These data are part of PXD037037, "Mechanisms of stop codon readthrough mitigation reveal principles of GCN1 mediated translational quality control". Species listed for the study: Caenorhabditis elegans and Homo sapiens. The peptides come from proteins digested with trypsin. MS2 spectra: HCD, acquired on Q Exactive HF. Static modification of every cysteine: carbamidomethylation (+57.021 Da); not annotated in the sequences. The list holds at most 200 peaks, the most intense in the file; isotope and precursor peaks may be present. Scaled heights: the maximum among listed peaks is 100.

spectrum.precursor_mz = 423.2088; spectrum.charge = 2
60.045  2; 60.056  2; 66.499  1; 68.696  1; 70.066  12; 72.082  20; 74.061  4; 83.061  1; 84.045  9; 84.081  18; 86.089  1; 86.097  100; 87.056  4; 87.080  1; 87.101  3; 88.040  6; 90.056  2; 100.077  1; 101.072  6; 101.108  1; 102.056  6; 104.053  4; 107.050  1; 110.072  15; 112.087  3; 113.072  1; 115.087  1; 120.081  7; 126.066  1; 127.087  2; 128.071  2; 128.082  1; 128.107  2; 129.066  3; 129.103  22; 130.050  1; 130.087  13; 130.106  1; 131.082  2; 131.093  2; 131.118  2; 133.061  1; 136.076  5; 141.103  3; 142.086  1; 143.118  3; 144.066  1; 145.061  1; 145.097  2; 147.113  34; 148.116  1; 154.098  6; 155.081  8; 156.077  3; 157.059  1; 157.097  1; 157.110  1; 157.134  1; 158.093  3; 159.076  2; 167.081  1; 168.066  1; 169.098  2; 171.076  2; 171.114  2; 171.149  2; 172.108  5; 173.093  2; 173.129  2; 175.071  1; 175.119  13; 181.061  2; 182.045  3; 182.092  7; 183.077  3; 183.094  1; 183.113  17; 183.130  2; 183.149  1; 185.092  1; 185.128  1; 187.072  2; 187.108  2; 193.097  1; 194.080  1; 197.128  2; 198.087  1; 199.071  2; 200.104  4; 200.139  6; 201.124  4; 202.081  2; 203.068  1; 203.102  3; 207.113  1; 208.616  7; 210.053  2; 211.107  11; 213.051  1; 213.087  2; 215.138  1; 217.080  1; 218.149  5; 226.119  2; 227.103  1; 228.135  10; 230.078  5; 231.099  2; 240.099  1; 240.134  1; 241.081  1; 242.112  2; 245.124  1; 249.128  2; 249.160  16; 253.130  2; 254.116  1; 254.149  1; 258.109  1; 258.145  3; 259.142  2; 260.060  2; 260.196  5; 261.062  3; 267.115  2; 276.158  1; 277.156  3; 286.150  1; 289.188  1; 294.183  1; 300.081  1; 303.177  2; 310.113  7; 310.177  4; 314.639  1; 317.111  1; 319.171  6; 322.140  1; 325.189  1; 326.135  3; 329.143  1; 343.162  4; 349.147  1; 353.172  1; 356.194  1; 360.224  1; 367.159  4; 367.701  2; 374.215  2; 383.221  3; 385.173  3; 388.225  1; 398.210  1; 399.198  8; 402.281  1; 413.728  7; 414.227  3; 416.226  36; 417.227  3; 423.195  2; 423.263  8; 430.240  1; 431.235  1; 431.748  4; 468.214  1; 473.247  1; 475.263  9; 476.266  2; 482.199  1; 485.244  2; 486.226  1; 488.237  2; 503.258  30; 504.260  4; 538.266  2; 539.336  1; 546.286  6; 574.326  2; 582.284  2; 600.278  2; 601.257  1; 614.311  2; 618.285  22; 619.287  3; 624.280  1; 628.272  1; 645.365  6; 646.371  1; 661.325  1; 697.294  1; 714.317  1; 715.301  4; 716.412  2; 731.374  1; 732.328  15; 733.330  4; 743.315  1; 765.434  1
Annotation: y1+ = 175.119, y3+ = 319.171, y4+ = 416.226, y4++ = 208.616, y5+ = 503.258, y6+ = 618.285, y7+ = 732.328, b2+ = 228.135, b3+ = 343.162, y1-H2O+ = 157.110, y1-NH3+ = 158.093, y2-NH3+ = 245.124, y4-NH3+ = 399.198, y4-NH3++ = 200.104, y5-H2O+ = 485.244, y5-NH3+ = 486.226, y6-H2O+ = 600.278, y6-NH3+ = 601.257, y7-H2O+ = 714.317, y7-NH3+ = 715.301, b2-NH3+ = 211.107, b3-NH3+ = 326.135, a2+ = 200.139, internal-PG-CO = 127.087, internal-GS = 145.061, internal-PG = 155.081, internal-SP-CO = 157.097, internal-SP-H2O = 167.081, internal-DS-CO = 175.071, internal-SP = 185.092, internal-ND-CO = 202.081, internal-DS = 203.068, internal-ND = 230.078, internal-SPG = 242.112, internal-NDS = 317.111, imm. S = 60.045, imm. P = 70.066, imm. L/I = 86.097, imm. N = 87.056, imm. D = 88.040, imm. R-NH3 = 112.087, imm. L/I isotope = 87.101, y4+ isotope = 417.227, y5+ isotope = 504.260, y6+ isotope = 619.287, y7+ isotope = 733.330
Candidate: LNDSPGSR
Confidence: almost certain
Chemical formula: C33H56N12O14
Calculated monoisotopic mass: 844.4039 Da
Species: Caenorhabditis elegans